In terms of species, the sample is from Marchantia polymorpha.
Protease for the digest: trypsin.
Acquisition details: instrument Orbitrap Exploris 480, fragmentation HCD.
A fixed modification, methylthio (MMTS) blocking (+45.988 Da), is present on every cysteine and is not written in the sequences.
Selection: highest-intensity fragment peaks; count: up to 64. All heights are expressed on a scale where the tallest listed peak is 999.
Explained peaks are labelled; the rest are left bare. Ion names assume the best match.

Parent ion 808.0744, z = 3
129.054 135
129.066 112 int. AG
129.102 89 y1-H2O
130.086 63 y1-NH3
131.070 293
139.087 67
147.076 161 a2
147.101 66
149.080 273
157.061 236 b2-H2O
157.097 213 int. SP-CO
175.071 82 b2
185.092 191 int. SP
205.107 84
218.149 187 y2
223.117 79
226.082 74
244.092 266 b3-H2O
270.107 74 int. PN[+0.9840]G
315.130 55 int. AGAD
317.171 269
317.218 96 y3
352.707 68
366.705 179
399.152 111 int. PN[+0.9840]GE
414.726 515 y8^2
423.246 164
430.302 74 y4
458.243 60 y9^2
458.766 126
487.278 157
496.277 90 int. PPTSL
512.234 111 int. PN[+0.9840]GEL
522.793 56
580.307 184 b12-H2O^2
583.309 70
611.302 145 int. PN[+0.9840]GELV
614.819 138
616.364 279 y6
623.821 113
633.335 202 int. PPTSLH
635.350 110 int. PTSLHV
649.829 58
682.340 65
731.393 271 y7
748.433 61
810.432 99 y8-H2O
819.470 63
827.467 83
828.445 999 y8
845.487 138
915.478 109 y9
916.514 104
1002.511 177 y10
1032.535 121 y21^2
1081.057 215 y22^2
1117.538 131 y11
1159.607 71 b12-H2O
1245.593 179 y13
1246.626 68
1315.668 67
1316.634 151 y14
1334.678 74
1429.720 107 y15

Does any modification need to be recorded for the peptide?
Affirmative: deamidation on N19.

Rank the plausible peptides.
SSSPPTSLHVLAGADSSPN[+0.9840]GELVAK
Confidence in the match: very strong, 99%
Not ruled out: nothing close

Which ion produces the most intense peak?
The ion observed at m/z 828.445 is y8. It represents the last 8 residues (PNGELVAK), charge 1+.

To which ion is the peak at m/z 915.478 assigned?
That's y9 at m/z 915.478, in other words the last 9 residues (SPNGELVAK), charge 1+.

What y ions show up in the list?
y2, y3, y4, y6, y7, y8, y9, y10, y11, y13, y14, y15, y21 and y22.

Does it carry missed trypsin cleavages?
Zero missed sites.